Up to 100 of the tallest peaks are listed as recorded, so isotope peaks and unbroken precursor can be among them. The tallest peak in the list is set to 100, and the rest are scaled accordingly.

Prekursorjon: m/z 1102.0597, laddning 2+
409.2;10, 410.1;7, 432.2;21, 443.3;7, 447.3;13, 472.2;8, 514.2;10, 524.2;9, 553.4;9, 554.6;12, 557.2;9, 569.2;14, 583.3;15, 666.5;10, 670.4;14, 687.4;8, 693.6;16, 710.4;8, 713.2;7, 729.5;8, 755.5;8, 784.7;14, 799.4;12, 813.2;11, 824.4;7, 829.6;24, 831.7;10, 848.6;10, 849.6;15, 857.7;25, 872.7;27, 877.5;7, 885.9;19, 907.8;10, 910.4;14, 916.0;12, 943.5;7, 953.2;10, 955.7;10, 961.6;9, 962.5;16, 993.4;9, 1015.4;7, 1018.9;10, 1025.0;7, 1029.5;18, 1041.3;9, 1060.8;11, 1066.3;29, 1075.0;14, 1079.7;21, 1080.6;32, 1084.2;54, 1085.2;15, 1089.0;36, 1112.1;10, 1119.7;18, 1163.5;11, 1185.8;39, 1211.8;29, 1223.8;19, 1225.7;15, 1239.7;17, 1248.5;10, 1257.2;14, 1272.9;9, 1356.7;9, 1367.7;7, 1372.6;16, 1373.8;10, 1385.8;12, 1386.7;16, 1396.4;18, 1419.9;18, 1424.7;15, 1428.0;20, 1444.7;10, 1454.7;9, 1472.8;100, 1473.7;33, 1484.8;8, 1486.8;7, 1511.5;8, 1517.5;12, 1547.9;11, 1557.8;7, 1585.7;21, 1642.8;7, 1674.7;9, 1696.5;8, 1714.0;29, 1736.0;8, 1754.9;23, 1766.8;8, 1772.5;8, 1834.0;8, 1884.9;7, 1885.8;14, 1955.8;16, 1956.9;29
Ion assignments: 432.2 y4; 961.6 y9; 1119.7 y11 +TG; 1248.5 y12 +E; 1385.8 y13 +H; 693.6 y13(2+); 1472.8 y14 +S; 1585.7 y15 +L; 1714.0 y17 +GA; 857.7 y17(2+); 1015.4 y20(2+) +SEV; 955.7 b10; 1084.2 b11 +E; 1185.8 b12 +T; 1642.8 b17; 1884.9 b19 +EI; 1955.8 b20 +A; 943.5 y9-H2O; 1367.7 y13-H2O; 1454.7 y14-H2O; 472.2 b5-H2O; 713.2 b8-H2O; 1424.7 b15-H2O; 877.5 b18-H2O(2+); 848.6 y8 or y17-H2O(2+); 1085.2 b11+i; 1473.7 y14+i
Suggested sequence: SSSEVGALSHETGLSSLEIATK (confidence 99%)
Mods: none
Calculated monoisotopic mass: 2202.1016 Da
Precursor error: +1.5 ppm
Share of listed intensity explained: 35%
Bonds covered: 13 of 21
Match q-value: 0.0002
Protein: Oxidation resistance protein 1 (Oxr1, Q4V8B0)
Neutral mass: 2202.105 Da
Order not fixed by the main ion series: S3-V5, G6-A7, L14-L17, T21-K22

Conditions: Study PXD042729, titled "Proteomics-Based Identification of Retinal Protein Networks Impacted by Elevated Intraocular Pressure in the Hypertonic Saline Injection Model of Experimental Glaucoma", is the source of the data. This sample is of Rattus norvegicus origin. Sample details: strain: Brown Norway; material: retina. Enzymatic digestion was performed using trypsin. Which instrument? LTQ Orbitrap Velos. Fragment masses are of low resolution, good to about 0.5 m/z.